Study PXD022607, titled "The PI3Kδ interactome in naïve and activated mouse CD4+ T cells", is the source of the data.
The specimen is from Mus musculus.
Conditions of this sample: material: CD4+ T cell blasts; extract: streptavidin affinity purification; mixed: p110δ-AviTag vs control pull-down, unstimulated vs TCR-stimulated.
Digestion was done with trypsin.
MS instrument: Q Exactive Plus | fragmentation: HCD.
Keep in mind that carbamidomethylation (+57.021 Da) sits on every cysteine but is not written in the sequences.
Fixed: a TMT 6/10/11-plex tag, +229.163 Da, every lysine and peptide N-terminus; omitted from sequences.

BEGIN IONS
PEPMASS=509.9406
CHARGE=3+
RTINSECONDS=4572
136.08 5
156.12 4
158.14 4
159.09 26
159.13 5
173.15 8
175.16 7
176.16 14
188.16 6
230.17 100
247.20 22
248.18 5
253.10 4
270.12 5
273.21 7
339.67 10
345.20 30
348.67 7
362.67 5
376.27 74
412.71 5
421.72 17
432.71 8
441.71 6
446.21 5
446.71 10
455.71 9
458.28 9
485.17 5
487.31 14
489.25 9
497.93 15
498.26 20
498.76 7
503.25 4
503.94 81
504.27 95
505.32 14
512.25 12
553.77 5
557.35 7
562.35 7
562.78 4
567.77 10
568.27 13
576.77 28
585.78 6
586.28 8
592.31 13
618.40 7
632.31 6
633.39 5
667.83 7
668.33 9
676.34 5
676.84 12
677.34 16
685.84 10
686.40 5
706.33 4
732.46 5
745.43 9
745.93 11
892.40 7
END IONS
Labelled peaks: none made
Top hit: no confident match
Precursor neutral mass: 1526.800 Da